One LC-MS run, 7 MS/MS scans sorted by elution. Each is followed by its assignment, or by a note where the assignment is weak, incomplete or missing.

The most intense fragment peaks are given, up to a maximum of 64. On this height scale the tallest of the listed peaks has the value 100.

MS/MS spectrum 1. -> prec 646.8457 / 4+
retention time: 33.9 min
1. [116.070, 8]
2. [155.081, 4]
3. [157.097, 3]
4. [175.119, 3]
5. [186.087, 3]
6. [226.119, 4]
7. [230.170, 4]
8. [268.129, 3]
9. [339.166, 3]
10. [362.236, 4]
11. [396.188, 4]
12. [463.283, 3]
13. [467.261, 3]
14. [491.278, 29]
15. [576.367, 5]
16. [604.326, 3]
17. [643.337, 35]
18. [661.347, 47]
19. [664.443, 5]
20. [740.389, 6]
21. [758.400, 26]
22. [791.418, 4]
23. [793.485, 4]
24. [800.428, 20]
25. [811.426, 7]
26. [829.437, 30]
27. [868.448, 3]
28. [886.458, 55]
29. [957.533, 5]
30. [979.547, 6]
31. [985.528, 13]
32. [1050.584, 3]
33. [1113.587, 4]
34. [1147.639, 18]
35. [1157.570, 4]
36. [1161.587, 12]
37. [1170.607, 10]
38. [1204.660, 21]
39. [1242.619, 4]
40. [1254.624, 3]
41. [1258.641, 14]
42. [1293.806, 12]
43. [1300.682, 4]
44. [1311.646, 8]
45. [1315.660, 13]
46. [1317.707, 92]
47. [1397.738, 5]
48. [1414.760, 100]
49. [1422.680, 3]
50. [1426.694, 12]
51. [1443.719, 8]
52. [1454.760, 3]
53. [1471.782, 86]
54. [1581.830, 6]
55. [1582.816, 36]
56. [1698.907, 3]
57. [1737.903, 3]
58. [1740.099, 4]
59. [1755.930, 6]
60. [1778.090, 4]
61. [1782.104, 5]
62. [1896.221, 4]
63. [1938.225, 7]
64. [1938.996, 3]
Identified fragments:
mz,ion
175.119,y_1 +R
664.443,y_3 +GK[TMTpro]
793.485,y_4 +E
979.547,y_6 +GE
1050.584,y_7 +A
1147.639,y_8 +P
1204.660,y_9 +G
1317.707,y_10 +P[Oxidation]
1414.760,y_11 +P
1471.782,y_12 +G
800.428,y_13++ +Q
1698.907,y_14 +V
1755.930,y_15 +G
362.236,b_1 +[TMTpro]-G
491.278,b_2 +E
604.326,b_3 +P[Oxidation]
661.347,b_4 +G
758.400,b_5 +P
829.437,b_6 +A
886.458,b_7 +G
985.528,b_8 +V
1113.587,b_9 +Q
1170.607,b_10 +G
1300.682,y_10-NH3
1397.738,y_11-NH3
1454.760,y_12-NH3
1581.830,y_13-H2O
1582.816,y_13-NH3
791.418,y_13-H2O++
643.337,b_4-H2O
740.389,b_5-H2O
811.426,b_6-H2O
868.448,b_7-H2O
463.283,a_2
957.533,a_8
155.081,internal GP
157.097,internal GV
186.087,internal QG
226.119,internal GPA
268.129,internal P[Oxidation]GP
339.166,internal P[Oxidation]GPA
396.188,internal QGPP[Oxidation]
Candidate: [TMTpro]-GEP[Oxidation]GPAGVQGPP[Oxidation]GPAGEEGK[TMTpro]R [medium, 75%]

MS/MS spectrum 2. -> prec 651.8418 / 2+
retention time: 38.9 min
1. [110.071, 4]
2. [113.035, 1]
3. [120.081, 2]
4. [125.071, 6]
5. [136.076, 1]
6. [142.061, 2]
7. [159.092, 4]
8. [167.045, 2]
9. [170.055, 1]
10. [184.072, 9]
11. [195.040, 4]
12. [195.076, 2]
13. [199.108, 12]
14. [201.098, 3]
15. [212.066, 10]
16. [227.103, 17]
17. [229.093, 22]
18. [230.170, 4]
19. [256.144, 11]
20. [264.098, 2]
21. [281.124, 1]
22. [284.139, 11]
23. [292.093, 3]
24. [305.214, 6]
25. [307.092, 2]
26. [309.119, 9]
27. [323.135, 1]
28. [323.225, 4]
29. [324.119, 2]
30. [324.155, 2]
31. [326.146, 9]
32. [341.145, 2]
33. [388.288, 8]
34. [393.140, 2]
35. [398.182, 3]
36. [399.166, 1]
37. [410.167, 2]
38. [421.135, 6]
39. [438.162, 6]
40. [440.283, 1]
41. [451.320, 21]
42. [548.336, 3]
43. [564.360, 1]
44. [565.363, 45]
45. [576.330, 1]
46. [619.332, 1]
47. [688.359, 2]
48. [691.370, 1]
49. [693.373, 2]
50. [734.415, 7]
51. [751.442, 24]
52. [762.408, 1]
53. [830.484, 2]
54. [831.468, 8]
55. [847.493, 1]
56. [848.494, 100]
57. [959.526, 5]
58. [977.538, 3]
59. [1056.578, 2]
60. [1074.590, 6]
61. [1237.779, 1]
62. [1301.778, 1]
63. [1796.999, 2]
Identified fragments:
mz,ion
451.320,y_1 +K[TMTpro]
565.363,y_2 +N
751.442,y_3 +W
848.494,y_4 +P
977.538,y_5 +E
1074.590,y_6 +P
229.093,b_2 +NN
326.146,b_3 +P
548.336,y_2-NH3
734.415,y_3-NH3
830.484,y_4-H2O
831.468,y_4-NH3
959.526,y_5-H2O
1056.578,y_6-H2O
212.066,b_2-NH3
309.119,b_3-NH3
438.162,b_4-NH3
201.098,a_2
199.108,internal PE-CO
227.103,internal PE
256.144,internal PW-CO
284.139,internal PW
323.135,internal NPE-H2O
324.155,internal PEP
341.145,internal NPE
398.182,internal PWN
159.092,W immonium
305.214,whole tag
Candidate: NNPEPWNK[TMTpro] [high, 99%]
Theoretical neutral mass: 1301.6689 Da

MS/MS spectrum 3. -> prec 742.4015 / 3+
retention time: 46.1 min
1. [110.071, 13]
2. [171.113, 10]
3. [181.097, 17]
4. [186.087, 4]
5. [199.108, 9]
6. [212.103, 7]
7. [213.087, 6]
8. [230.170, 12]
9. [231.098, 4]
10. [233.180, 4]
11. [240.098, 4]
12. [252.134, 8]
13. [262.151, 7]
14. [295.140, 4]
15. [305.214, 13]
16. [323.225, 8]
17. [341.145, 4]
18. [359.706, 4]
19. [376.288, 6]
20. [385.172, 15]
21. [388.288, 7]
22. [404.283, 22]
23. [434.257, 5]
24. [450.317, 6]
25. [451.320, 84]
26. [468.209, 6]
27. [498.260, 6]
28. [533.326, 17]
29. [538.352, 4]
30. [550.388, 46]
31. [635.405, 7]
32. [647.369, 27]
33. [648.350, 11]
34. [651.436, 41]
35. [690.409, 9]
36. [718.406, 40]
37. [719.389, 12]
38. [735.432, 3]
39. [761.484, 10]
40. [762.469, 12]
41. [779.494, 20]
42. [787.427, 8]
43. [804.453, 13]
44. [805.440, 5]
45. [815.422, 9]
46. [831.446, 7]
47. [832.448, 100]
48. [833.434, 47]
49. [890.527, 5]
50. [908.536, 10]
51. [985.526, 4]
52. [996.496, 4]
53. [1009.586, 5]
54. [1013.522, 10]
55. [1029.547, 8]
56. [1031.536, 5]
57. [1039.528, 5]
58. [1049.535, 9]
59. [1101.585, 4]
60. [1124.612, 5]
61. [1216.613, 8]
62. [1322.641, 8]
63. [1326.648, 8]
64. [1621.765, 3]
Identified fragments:
mz,ion
451.320,y_1 +K[TMTpro]
550.388,y_2 +V
651.436,y_3 +T
779.494,y_4 +Q
908.536,y_5 +E
1009.586,y_6 +T
1124.612,y_7 +N[Deamidated]
404.283,b_1 +[TMTpro]-V
533.326,b_2 +E
647.369,b_3 +N
718.406,b_4 +A
832.448,b_5 +N
1101.585,b_8 +PTA
1216.613,b_9 +N[Deamidated]
761.484,y_4-H2O
762.469,y_4-NH3
890.527,y_5-H2O
815.422,b_5-NH3
1013.522,b_7-NH3
376.288,a_1
690.409,a_4
804.453,a_5
171.113,internal PT-CO
181.097,internal PT-H2O
186.087,internal NA
199.108,internal PT
212.103,internal NP
213.087,internal TE-H2O
231.098,internal TE
385.172,internal PTAN[Deamidated]
305.214,whole tag
Candidate: [TMTpro]-VENANPTAN[Deamidated]TEQTVK[TMTpro] [medium, 70%]; else [TMTpro]-VENAN[Deamidated]PTANTEQTVK[TMTpro] [very low, 25%]

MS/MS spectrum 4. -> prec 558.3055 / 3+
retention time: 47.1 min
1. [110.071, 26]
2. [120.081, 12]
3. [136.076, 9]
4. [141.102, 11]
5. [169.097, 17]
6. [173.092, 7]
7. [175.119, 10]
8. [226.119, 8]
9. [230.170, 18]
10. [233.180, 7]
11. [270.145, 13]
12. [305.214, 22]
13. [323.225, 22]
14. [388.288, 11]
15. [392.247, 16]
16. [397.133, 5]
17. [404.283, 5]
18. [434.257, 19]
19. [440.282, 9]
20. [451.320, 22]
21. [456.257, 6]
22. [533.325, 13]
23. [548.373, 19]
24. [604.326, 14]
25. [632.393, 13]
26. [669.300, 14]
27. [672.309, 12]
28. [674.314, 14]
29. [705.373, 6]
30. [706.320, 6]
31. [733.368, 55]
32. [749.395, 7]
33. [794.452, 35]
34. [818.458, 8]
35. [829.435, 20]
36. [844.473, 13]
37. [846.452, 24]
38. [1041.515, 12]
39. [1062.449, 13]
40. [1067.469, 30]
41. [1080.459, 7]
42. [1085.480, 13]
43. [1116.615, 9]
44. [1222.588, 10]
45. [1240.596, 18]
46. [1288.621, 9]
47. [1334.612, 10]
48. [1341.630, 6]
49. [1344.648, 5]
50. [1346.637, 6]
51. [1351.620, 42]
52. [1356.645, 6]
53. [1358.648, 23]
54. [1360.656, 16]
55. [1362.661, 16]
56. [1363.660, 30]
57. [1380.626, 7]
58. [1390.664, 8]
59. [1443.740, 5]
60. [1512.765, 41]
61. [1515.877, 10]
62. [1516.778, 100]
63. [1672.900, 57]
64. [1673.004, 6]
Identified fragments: nothing assigned
Candidate: unknown

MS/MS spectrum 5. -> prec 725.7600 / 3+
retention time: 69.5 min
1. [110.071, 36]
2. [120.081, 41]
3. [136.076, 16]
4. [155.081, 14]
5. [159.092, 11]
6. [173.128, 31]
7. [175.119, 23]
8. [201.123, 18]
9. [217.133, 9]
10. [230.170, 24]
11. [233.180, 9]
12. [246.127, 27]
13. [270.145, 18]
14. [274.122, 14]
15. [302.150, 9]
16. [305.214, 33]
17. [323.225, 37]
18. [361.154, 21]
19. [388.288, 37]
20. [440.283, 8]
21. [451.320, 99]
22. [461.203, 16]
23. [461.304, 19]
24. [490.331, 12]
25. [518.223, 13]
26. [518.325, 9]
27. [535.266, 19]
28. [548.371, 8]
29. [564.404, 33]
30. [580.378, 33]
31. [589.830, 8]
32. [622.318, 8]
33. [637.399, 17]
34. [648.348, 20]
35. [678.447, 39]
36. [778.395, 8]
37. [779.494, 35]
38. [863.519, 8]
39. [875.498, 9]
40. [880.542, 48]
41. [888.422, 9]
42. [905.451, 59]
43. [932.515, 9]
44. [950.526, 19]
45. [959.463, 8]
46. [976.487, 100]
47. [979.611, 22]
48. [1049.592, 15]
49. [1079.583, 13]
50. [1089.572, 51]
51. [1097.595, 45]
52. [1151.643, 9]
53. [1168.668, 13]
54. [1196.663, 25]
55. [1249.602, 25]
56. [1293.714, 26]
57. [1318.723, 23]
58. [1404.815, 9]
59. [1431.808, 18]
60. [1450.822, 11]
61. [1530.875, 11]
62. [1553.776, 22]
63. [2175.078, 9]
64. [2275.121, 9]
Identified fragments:
mz,ion
451.320,y_1 +K[TMTpro]
564.404,y_2 +L
678.447,y_3 +N
779.494,y_4 +T
880.542,y_5 +T
979.611,y_6 +V
580.378,b_2 +FK[TMTpro]
637.399,b_3 +G
1097.595,b_7
1196.663,b_8 +V
1079.583,b_7-H2O
589.830,b_8-H2O++
1168.668,a_8
302.150,internal GPF
461.203,internal PFTD
120.081,F immonium
305.214,whole tag
Candidate: FK[TMTpro]GPFTDVVTTNLK[TMTpro] [high, 99%]
Theoretical neutral mass: 2174.2596 Da

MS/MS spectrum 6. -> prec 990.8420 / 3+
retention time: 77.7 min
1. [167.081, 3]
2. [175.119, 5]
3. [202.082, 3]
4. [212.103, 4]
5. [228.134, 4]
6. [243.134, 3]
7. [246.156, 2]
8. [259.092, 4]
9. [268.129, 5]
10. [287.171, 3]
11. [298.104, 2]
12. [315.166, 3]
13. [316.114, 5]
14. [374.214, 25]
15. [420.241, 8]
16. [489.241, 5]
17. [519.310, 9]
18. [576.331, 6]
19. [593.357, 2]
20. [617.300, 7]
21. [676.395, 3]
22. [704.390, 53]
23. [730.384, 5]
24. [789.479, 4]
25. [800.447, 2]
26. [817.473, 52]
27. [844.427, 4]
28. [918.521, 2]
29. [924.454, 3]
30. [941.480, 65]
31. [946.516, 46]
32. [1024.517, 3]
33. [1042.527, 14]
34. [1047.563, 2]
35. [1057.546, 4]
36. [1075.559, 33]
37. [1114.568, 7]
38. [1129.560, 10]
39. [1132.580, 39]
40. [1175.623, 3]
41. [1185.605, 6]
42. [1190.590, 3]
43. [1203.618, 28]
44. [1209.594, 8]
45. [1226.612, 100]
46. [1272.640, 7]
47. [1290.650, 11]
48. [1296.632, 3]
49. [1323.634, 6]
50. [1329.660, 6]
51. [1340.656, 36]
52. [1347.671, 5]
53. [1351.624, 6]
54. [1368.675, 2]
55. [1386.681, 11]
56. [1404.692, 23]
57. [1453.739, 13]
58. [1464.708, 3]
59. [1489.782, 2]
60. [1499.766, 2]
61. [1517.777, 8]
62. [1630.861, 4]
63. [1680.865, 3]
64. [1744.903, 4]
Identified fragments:
mz,ion
175.119,y_1 +R
246.156,y_2 +A
374.214,y_4 +GA
489.241,y_5 +D
617.300,y_6 +Q
730.384,y_7 +L
844.427,y_8 +N
941.480,y_9 +P
1042.527,y_10 +T
1129.560,y_11 +S
1226.612,y_12 +P
1340.656,y_13 +N
1453.739,y_14 +L
1680.865,y_17 +GGL
420.241,b_1 +[TMTpro]-D
519.310,b_2 +V
576.331,b_3 +G
704.390,b_4 +Q
817.473,b_5 +L
946.516,b_6 +E
1075.559,b_7 +E
1132.580,b_8 +G
1203.618,b_9 +A
1290.650,b_10 +S
1347.671,b_11 +G
1404.692,b_12 +G
1517.777,b_13 +L
1630.861,b_14 +L
1744.903,b_15 +N
924.454,y_9-NH3
1024.517,y_10-H2O
1209.594,y_12-NH3
1323.634,y_13-NH3
800.447,b_5-NH3
1057.546,b_7-H2O
1114.568,b_8-H2O
1185.605,b_9-H2O
1272.640,b_10-H2O
1329.660,b_11-H2O
1386.681,b_12-H2O
1499.766,b_13-H2O
676.395,a_4
789.479,a_5
918.521,a_6
1047.563,a_7
1175.623,a_9
1489.782,a_13
202.082,internal SGG
212.103,internal NP
228.134,internal LN
243.134,internal LE
259.092,internal EE
298.104,internal EEG-H2O
315.166,internal SGGL
316.114,internal EEG
Candidate: [TMTpro]-DVGQLEEGASGGLLNPSTPNLQDGAAR [high, 99%]
Theoretical neutral mass: 2969.5015 Da

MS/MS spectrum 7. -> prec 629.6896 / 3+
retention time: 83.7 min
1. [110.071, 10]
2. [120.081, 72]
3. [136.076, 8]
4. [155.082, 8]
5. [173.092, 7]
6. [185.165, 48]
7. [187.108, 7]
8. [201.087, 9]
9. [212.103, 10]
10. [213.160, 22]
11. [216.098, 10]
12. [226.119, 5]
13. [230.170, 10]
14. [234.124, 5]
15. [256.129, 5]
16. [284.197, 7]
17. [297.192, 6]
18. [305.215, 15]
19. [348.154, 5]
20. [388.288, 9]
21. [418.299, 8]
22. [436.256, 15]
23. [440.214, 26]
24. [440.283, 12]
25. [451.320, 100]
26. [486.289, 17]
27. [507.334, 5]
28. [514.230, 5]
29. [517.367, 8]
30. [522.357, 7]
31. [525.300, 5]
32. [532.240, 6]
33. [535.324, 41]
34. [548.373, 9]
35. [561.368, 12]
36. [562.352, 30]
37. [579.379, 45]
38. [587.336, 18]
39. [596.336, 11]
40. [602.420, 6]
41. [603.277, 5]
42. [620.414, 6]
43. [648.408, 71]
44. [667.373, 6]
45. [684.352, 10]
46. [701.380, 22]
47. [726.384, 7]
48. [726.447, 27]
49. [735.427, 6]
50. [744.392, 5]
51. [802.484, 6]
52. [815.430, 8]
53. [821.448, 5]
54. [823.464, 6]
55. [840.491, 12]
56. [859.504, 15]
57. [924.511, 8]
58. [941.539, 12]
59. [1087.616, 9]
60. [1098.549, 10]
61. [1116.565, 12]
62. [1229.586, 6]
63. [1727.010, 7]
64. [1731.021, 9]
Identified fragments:
mz,ion
451.320,y_1 +K[TMTpro]
579.379,y_2 +Q
726.447,y_3 +F
840.491,y_4 +N
941.539,y_5 +T
213.160,b_2 +LV
284.197,b_3 +A
561.368,y_2-H2O
562.352,y_2-NH3
823.464,y_4-NH3
924.511,y_5-NH3
744.392,b_7-H2O
815.430,b_8-H2O
185.165,a_2
155.082,internal TA-H2O
173.092,internal TA
201.087,internal AE
216.098,internal TN
348.154,internal AEF
120.081,F immonium
305.215,whole tag
Candidate: LVAEFTTALTNFQK[TMTpro] [high, 99%]
Theoretical neutral mass: 1886.0474 Da

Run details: Organism of origin: Rattus norvegicus. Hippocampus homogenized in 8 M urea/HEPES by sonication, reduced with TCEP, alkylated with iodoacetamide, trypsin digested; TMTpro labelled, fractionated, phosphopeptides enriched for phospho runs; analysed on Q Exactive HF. Proteolytic enzyme: trypsin. Instrument for these spectra: Q Exactive HF.